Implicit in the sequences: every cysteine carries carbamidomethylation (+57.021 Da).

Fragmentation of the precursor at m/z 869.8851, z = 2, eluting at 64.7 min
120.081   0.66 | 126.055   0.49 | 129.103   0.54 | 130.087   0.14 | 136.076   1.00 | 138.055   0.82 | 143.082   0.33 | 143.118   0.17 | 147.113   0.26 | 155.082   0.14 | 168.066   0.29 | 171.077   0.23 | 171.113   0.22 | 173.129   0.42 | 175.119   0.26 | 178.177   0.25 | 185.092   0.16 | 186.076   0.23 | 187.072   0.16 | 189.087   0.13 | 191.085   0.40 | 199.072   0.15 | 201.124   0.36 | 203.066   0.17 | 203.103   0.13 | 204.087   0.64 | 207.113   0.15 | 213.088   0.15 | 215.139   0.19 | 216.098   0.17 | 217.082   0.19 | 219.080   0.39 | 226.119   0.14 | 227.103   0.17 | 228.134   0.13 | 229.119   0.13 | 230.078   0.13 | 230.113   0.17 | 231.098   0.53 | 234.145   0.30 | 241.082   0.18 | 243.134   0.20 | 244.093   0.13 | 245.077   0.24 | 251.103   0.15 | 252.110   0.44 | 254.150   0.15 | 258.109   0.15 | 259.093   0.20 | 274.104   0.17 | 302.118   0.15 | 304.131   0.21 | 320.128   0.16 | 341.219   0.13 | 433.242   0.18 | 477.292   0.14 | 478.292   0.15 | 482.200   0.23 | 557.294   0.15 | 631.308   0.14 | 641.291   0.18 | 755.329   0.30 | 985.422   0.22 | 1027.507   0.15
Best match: SMTSSFLSSSEIHNPD
Reliability: about even
Could also be: nothing close
Observed mass: 1737.756 Da
Peak identities: imm(F) (120.08), y2+ (231.10), a2+ (191.09), b2+ (219.08), y4+ (482.20), y9+ (985.42), b3+ (320.13), b3-H2O+ (302.12), y2-H2O+ (213.09)

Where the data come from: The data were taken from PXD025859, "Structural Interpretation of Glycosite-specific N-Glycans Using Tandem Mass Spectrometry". The proteins were cleaved with trypsin. For these measurements the instrument was Orbitrap Fusion Lumos and fragmentation was done by HCD.